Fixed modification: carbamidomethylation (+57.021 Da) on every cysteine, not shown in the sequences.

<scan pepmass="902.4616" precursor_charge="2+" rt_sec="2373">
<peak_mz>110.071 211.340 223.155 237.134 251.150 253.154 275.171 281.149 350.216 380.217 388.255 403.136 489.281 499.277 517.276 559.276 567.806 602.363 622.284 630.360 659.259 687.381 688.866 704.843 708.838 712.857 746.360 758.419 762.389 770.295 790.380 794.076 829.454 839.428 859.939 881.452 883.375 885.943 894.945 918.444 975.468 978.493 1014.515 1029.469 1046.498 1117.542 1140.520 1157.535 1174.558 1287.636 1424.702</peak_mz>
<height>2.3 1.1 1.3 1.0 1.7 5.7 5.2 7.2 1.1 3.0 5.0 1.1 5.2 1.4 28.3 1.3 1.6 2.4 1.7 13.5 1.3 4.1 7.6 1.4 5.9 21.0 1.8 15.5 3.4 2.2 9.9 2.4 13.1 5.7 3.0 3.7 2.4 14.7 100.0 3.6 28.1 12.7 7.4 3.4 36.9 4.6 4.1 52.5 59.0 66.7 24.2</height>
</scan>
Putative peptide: no peptide assigned

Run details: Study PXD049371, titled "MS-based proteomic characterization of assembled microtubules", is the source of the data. The sample is from Bos taurus. Conditions of this sample: material: purified brain tubulin; treatment: none (purified tubulin). Digestion protease: trypsin. Measurements were performed with Q Exactive HF as the instrument.